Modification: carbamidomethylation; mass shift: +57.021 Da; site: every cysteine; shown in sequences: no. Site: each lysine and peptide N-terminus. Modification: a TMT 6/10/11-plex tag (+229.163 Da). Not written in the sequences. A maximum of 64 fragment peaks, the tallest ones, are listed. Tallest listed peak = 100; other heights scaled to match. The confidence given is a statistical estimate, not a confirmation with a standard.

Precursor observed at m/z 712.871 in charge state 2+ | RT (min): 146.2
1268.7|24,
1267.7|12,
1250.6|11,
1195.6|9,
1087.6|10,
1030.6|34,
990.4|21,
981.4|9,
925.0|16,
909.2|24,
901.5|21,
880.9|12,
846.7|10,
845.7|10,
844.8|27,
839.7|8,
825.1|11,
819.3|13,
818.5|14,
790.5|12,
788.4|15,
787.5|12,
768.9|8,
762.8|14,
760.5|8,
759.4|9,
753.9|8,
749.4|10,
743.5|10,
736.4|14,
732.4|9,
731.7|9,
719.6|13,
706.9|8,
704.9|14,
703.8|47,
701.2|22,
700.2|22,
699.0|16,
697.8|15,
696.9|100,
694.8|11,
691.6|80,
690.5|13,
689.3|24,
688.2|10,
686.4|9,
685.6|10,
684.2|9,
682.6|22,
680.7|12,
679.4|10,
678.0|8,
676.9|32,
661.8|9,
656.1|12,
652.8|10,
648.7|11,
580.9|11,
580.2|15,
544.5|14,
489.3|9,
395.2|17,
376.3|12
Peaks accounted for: y3 +GYR at 395.2, y6 +VIE at 736.4, b4 at 689.3, b5 +V at 788.4, b6 +I at 901.5, b7 +E at 1030.6, b8 +G at 1087.6, b9 +Y at 1250.6, p-H2O 2+ at 703.8
Ranked matches:
1. GSWEVIEGYR: likely
Neutral mass: 1423.727 Da

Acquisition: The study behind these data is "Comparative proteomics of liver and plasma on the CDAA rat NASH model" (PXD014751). Sample from Rattus norvegicus. Experimental condition: strain: Han Wistar (RjHan:WI); time: 12 weeks on diet; diet: CDAA and CSAA animals mixed in one TMT plex. Peptides were produced with trypsin as the protease. Measured on Orbitrap Fusion Lumos (CID). Fragment tolerance: 0.5 m/z.